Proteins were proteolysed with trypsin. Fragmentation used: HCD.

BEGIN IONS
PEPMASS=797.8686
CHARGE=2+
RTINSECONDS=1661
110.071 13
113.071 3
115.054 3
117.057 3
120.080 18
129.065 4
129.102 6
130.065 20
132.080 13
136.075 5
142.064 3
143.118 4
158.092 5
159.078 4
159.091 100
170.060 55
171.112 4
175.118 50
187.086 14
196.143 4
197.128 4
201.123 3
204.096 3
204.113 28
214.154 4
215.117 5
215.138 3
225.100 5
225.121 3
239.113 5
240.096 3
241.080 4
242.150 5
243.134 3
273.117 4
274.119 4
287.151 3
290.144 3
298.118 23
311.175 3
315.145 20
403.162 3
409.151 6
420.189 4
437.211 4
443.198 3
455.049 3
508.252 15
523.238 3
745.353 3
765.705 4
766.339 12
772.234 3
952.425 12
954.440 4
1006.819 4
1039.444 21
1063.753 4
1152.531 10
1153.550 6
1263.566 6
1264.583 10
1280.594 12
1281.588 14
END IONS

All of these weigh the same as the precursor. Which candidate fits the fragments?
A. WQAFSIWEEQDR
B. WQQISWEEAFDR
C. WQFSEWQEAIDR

Select B (WQQISWEEAFDR). Tally of matched b and y ions: 4 for A, 11 for B and 4 for C.

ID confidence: near certain
Peak identities: 120.080 [F immonium]; 158.092 [y1-NH3]; 159.091 [W immonium]; 175.118 [y1]; 201.123 [int. IS]; 214.154 [int. QI-CO]; 242.150 [int. QI]; 273.117 [y2-NH3]; 274.119 [int. SW]; 287.151 [a2]; 290.144 [y2]; 298.118 [b2-NH3]; 315.145 [b2]; 403.162 [int. SWE]; 420.189 [y3-NH3]; 437.211 [y3]; 443.198 [b3]; 508.252 [y4]; 766.339 [y6]; 952.425 [y7]; 1039.444 [y8]; 1152.531 [y9]; 1263.566 [y10-NH3]; 1280.594 [y10]; 1281.588 [y10 isotope]